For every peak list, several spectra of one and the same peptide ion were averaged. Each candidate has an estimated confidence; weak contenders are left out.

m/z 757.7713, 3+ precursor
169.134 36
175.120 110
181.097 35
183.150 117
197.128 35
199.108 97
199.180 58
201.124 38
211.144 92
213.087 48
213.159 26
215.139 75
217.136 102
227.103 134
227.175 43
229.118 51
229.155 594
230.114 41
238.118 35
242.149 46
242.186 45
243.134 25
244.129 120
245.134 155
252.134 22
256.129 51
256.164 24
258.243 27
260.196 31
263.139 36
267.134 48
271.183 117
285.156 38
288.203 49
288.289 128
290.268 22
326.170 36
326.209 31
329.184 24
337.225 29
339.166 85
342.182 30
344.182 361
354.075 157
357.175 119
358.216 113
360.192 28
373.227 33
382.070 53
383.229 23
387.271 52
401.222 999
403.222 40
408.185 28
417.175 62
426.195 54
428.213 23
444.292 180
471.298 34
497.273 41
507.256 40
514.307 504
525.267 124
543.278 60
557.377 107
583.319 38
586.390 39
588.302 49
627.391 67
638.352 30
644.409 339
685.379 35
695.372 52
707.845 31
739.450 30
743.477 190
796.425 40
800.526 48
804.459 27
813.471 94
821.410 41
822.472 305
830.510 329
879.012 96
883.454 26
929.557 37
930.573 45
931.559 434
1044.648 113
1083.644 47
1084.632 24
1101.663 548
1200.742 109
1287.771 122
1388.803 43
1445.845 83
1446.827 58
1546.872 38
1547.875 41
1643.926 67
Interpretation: IIM[+43.9898]LIPTGTSVGLTSVSLGVIR
Reliability: high
Elemental formula: C101H179N25O31S
Monoisotopic mass: 2270.2920 Da
Explained intensity: 51%
Bonds covered: 19 of 21
Protein match: Phosphate acetyltransferase (pta, P0A9M8)
Position in protein: 4-25
Peak labels: 175.120 = y1; 181.097 = PT-H2O internal; 183.150 = IP-CO internal; 197.128 = LT-H2O internal; 199.108 = PT internal; 199.180 = a2; 201.124 = SL internal; 211.144 = IP internal; 213.159 = VI internal; 215.139 = LT internal; 227.175 = b2; 238.118 = PTG-H2O internal; 244.129 = SVG internal; 256.129 = PTG internal; 288.203 = y2; 357.175 = PTGT internal; 387.271 = y3; 444.292 = y4; 497.273 = b4-H2O; 514.307 = y10-NH3 2+; 543.278 = PTGTSV internal; 557.377 = y5; 644.409 = y6; 743.477 = y7; 822.472 = y17 2+; 830.510 = y8; 879.012 = y18 2+; 931.559 = y9; 1044.648 = y10; 1083.644 = y11-H2O; 1084.632 = y11-NH3; 1101.663 = y11; 1200.742 = y12; 1287.771 = y13; 1388.803 = y14; 1445.845 = y15; 1446.827 = y15 isotope; 1546.872 = y16; 1547.875 = y16 isotope; 1643.926 = y17

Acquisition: Organism: Escherichia coli. The peptide ions were fragmented by HCD.